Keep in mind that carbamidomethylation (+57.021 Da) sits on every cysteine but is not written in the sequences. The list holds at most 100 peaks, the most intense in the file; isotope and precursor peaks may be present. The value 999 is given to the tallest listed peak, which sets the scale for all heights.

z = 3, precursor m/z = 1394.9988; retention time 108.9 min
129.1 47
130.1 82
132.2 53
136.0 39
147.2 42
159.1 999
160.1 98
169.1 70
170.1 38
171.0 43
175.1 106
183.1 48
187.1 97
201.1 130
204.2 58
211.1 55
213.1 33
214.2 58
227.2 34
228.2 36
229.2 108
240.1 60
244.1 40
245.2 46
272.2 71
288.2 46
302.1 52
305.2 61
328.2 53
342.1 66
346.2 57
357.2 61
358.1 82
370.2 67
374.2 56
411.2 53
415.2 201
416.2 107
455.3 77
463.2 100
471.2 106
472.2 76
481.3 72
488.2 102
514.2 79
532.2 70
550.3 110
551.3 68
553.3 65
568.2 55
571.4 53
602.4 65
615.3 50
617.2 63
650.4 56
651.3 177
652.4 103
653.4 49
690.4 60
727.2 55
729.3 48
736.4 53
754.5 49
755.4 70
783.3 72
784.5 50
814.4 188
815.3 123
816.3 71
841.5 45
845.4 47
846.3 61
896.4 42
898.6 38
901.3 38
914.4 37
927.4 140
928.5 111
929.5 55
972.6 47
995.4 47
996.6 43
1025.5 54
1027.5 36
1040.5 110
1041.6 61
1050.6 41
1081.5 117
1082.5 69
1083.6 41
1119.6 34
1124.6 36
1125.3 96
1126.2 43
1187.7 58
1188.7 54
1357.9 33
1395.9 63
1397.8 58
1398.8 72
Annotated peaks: y1-H2O at 129.1 | y1-NH3 at 130.1 | imm. Y at 136.0 | y1 at 147.2 | imm. W at 159.1 | y2-NH3 at 187.1 | a2 at 201.1 | b2-H2O at 211.1 | b2 at 229.2 | y3 at 305.2 | b3 at 415.2 | y5 at 463.2 | y6 at 550.3 | y7 at 651.3 | y8 at 814.4 | y8 M+1 at 815.3 | b6 at 845.4 | y9 at 927.4 | y10 at 1040.5 | y10 M+1 at 1041.6 | b19-H2O++ at 1081.5 | y11 at 1187.7 | y11 M+1 at 1188.7 | y13 at 1397.8
Likeliest peptide: DLWWDETVEQASTEHIPAAFDSEQPLFLLYTSGTTGK
Posterior probability: 90%
Chemical formula: C190H276N44O63
Mass error: -0.0 ppm
Explained intensity: 42%
Bond coverage: 13 of 36
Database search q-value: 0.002
From protein: Acetyl-coenzyme A synthetase (acsA, A0R5G1)
Protein's organism: Mycolicibacterium smegmatis
Neutral mass: 4181.975 Da
Order taken from the database: D1-L2, W4-E6, T7-Q24, P25-L26, G33-T34, T35-G36

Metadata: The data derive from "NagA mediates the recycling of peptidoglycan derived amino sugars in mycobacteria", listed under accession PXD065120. Organism: Mycolicibacterium smegmatis. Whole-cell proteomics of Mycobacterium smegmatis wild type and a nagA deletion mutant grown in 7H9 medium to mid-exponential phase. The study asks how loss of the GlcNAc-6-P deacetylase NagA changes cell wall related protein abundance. Conditions of this sample: material: whole cells; medium: Middlebrook 7H9; time: mid-exponential phase (OD600 0.8); genotype: nagA deletion mutant. The enzyme used for digestion was trypsin. Instrument = Orbitrap Fusion. Low-resolution MS/MS; allow 0.5 m/z on fragment masses.